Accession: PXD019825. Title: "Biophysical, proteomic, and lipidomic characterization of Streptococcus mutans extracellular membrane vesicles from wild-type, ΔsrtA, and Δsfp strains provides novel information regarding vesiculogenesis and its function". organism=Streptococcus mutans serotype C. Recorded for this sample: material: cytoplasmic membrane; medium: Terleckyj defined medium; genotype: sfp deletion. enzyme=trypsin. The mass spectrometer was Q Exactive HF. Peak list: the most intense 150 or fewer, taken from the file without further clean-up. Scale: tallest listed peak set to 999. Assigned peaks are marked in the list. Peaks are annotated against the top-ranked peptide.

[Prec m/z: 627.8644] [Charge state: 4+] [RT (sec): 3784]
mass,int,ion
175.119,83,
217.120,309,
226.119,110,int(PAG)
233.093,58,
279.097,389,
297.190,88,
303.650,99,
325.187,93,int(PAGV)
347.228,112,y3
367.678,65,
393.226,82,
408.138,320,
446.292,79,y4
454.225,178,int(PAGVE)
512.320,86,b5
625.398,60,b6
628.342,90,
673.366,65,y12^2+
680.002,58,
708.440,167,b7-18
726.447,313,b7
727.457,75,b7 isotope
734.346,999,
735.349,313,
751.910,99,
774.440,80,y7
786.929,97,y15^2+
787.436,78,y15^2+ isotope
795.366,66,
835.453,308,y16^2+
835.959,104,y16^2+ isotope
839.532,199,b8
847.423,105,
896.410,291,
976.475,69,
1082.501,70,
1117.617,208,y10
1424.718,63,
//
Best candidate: IGNKVITLPAGVEVTNKDNVVTVK, 90%
PTMs: none
Formula: C111H194N30O35
Calculated mass: 2507.4323 Da
Intensity explained: 39%
Apparently also in the isolation window: YDELPEDAFR, charge 2, m/z 627.79; its peaks: y1 175.12, b2 279.10, y3 393.23, b3 408.14, y6 734.35, y7 847.42, y8 976.48